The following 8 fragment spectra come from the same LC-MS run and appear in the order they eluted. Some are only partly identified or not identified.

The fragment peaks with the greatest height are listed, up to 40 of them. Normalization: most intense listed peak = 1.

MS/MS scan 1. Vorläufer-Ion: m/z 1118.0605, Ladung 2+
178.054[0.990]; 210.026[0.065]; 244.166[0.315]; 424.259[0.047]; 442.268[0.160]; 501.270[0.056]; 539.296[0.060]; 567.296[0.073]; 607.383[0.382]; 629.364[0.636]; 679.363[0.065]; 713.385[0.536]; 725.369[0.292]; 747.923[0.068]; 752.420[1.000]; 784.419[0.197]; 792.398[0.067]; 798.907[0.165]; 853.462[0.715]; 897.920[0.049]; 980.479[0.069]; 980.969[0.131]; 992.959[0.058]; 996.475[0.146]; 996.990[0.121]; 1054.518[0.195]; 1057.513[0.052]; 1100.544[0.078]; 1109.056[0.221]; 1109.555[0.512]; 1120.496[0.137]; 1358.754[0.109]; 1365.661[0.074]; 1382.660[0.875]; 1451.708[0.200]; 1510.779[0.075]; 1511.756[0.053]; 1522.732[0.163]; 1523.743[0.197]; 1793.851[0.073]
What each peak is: y14 (1382.660) | b8 (853.462) | y7 (713.385) | p-17^2+ (1109.555) | y2 (244.166) | b7 (725.369) | p-18^2+ (1109.056) | b14 (1451.708) | y8 (784.419) | b15 iso1 (1523.743) | b15 (1522.732) | y4 (442.268) | b20^2+ (996.475) | b5 (567.296) | b18 (1793.851) | y20^2+ (980.479) | a5 (539.296) | y11 (1057.513) | y4-18 (424.259)
Rank 1: KFSGFSAKPNNSGEAPSSPTPK - 0.90

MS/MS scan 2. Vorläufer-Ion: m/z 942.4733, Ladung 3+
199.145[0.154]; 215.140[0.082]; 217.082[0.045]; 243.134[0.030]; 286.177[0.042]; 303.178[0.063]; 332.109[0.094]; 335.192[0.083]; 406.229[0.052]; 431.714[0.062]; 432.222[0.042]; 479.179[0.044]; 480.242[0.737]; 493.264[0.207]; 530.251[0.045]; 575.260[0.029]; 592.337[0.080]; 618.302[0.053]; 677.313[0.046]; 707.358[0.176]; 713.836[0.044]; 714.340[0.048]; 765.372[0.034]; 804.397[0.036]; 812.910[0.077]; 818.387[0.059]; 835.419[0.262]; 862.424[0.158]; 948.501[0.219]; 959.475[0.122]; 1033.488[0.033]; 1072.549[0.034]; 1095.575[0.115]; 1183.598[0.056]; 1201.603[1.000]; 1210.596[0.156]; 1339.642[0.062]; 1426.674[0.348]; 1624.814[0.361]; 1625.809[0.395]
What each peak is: y15 iso1 (1625.809) | y15 (1624.814) | y13 (1426.674) | y8 (835.419) | y9 (948.501) | y5 (493.264) | y7 (707.358) | y11 (1210.596) | int(VV) (199.145) | y10 (1095.575) | int(SED) (332.109) | y3 (335.192) | y6 (592.337) | y15^2+ (812.910) | y12 (1339.642) | y8-17 (818.387) | b10-17 (1183.598) | y4 (406.229) | y13^2+ iso1 (714.340) | int(SE) (217.082) | int(SEDF) (479.179) | y13^2+ (713.836) | int(VVS) (286.177) | y15-17^2+ (804.397)
Rank 1: MEEVKEANIRVVSEDFLQDVSASTK via the M+1 peak - 0.70 / MEEVKEAN(deam)IRVVSEDFLQDVSASTK - 0.15 / MEEVKEANIR(cit)VVSEDFLQDVSASTK - 0.05

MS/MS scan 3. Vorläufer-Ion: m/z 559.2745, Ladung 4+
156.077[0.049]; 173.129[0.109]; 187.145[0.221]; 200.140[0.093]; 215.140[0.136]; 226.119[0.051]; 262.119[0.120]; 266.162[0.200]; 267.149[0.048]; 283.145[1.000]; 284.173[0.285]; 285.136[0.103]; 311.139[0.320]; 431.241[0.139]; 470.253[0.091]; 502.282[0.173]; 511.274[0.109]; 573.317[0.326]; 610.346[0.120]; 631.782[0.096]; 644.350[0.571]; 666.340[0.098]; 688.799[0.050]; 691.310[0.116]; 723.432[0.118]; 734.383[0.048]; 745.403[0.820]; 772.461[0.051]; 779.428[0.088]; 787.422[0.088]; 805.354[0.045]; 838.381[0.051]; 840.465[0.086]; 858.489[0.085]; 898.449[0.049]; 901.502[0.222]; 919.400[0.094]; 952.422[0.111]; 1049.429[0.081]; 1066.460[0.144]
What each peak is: a2 (283.145) | y7 (745.403) | y6 (644.350) | y5 (573.317) | b2 (311.139) | y2 (284.173) | int(LT-28) (187.145) | y2-18 (266.162) | y4 (502.282) | y3 (431.241) | int(LT) (215.140) | int(FN) (262.119) | int(FH) (285.136) | b10^2+ (631.782) | y8-18 (840.465) | y8 (858.489) | b11^2+ (688.799) | y2-17 (267.149)
Rank 1: YFFNKEGDFNNLTAAAFHK - 0.99

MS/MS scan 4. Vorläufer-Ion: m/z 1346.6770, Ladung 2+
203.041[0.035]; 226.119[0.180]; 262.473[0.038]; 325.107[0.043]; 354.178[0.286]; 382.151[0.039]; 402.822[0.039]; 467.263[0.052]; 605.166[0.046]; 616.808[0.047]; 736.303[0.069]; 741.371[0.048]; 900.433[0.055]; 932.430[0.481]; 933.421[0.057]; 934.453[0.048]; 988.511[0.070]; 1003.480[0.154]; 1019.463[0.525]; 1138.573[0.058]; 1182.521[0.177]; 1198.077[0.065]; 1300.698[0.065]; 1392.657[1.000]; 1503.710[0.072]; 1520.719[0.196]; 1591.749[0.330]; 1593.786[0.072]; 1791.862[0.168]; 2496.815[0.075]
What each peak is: y12 (1392.657) | y9 (1019.463) | y8 (932.430) | y14 (1591.749) | int(PQQ) (354.178) | y13 (1520.719) | int(PQ) (226.119) | y10 (1182.521) | y16 (1791.862) | y13-17 (1503.710) | b9 (988.511) | y6 (736.303) | b12 (1300.698) | y21^2+ (1198.077) | int(LPQQ) (467.263)
Rank 1: ALLPQQSYSLAQPLYSPVC(cam)TNGER - 0.90

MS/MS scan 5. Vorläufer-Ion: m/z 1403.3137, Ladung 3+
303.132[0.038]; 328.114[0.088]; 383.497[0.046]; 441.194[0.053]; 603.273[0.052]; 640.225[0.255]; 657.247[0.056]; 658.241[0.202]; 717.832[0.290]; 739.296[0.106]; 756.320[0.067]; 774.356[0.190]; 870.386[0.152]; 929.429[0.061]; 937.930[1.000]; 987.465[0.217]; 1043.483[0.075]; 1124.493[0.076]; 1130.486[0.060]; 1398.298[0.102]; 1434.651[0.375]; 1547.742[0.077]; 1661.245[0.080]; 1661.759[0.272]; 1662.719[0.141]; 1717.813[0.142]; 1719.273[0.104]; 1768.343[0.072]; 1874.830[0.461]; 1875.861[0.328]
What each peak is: y16^2+ (937.930) | y16 (1874.830) | y12 (1434.651) | y12^2+ (717.832) | y29^2+ iso1 (1661.759) | y17^2+ (987.465) | b6-17 (658.241) | b8-17 (870.386) | y30^2+ (1717.813) | int(PDD) (328.114) | y29^2+ (1661.245) | y13 (1547.742) | y9 (1124.493) | b7-18 (756.320) | y16-17^2+ (929.429) | b6-18 (657.247) | y10-18^2+ (603.273) | int(SNT) (303.132)
Rank 1: QDESNTVIC(cam)QDSTVTSDLLQVPDDLPNVC(cam)EEKNETSK - 0.60 / other - 0.40

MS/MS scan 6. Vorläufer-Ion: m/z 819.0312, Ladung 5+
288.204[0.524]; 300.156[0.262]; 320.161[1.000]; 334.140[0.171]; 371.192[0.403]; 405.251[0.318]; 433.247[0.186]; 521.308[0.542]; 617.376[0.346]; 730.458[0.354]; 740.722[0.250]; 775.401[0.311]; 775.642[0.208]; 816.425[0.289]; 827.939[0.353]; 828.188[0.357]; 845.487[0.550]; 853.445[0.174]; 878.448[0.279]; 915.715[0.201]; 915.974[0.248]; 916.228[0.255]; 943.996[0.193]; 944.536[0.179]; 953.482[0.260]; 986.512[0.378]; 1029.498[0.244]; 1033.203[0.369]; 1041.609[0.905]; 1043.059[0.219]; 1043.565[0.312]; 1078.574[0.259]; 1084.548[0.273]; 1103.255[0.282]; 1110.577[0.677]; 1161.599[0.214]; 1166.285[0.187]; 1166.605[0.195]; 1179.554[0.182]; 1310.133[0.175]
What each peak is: b3 (320.161) | y9 (1041.609) | y20^2+ (1110.577) | y7 (845.487) | y9^2+ (521.308) | y27^3+ (1033.203) | y6 (730.458) | y5 (617.376) | a4 (405.251) | y29^3+ (1103.255) | int(EGL) (300.156) | y20^3+ (740.722) | b4 (433.247)
Rank 1: YGVIYSTPLPEKFFQTPEGLSHGIQMEPVDLTVNKR - 0.90

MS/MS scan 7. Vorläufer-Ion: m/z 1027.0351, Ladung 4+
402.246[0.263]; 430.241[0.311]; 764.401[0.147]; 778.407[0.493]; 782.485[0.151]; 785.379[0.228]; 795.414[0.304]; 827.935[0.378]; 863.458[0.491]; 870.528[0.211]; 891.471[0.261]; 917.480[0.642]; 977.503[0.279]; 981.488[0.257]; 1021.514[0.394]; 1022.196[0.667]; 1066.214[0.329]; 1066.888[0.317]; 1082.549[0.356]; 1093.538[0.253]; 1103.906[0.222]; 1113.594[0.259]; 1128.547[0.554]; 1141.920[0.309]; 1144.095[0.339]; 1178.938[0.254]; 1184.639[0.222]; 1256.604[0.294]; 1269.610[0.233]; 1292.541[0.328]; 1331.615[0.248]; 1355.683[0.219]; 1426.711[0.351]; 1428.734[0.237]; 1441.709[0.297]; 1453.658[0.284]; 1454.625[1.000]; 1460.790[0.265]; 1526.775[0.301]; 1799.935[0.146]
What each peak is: y10 (1128.547) | y19^2+ (1082.549) | y13 (1426.711) | y4 (430.241) | y7 (795.414) | y11 (1256.604) | y9 (981.488) | y12 (1355.683)
Rank 1: (ac)-KELENKLKEREEFLIPIYHQVAVQFADLHDTPGR - 0.60 / other - 0.40

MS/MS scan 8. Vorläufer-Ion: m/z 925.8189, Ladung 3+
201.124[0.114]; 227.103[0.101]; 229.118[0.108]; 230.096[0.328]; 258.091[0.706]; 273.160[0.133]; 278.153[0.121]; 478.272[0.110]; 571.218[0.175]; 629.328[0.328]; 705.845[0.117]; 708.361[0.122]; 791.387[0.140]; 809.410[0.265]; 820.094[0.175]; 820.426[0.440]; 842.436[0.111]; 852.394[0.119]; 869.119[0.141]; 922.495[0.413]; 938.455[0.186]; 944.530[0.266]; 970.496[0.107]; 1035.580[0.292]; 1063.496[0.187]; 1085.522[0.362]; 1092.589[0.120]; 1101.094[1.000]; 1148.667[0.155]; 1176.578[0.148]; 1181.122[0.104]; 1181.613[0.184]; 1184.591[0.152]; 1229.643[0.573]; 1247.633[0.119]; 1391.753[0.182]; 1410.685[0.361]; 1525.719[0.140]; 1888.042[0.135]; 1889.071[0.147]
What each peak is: y20^2+ (1101.094) | int(PC(cam)) (258.091) | y22^2+ (1229.643) | y22^3+ iso1 (820.426) | y8 (922.495) | int(PC(cam)-28) (230.096) | y9 (1035.580) | y17^2+ (944.530) | y7 (809.410) | y21^2+ iso1 (1181.613) | y12 (1391.753) | y22^3+ (820.094) | int(PC(cam)PSE) (571.218) | y10 (1148.667) | b22-17^2+ (1184.591) | y23^3+ (869.119) | y17 (1888.042) | y6 (708.361) | y2 (278.153) | y20-17^2+ (1092.589) | int(LS) (201.124) | y4 (478.272) | y21^2+ (1181.122) | int(EP) (227.103)
Rank 1: AVFPC(cam)PSEPALSKNELILTTESIMK - 0.99

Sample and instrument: The origin of the sample is Homo sapiens. Conditions of this sample: treatment: SP1 motif DNA; method: label-free; reduction/alkylation: DTT and iodoacetamide. The protease here was trypsin. Fragmentation: HCD.